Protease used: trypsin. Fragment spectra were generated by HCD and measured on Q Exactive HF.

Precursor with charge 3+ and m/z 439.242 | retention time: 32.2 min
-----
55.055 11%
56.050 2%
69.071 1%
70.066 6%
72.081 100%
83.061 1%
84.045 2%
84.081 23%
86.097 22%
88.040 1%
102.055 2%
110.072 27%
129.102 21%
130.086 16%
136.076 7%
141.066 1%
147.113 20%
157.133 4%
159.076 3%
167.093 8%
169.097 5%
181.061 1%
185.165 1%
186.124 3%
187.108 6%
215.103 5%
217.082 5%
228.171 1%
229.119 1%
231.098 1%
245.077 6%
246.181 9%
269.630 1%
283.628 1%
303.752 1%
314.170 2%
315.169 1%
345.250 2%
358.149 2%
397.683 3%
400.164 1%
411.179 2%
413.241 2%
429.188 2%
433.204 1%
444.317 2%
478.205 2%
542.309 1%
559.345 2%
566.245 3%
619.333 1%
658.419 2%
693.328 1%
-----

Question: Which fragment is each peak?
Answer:
72.081 → Imm-V
84.081 → Imm-K-NH3
129.102 → y1-H2O
147.113 → y1
130.086 → y1-NH3
246.181 → y2
187.108 → a2
245.077 → DE internal
215.103 → b2
217.082 → DE-CO internal
186.124 → GK internal
102.055 → Imm-E
84.045 → Imm-E-H2O
444.317 → y4
314.170 → VDV internal
658.419 → y6
345.250 → y3
559.345 → y5
413.241 → VDVV internal
88.040 → Imm-D
228.171 → y2-H2O
315.169 → EGK internal

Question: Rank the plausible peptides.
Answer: VDEEGKVDVVVK
Confidence: confident

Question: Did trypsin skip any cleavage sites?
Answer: No cut occurred after K6, so the count is 1.

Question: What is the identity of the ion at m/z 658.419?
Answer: That's y6 at m/z 658.419, in other words the last 6 residues (VDVVVK), charge 1+.

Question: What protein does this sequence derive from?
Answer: DegV family protein (R53137_KAKDMLNK_00652, A0ABM9MSU8), residues 193 to 204 (not unique: other genes encoding it, 1).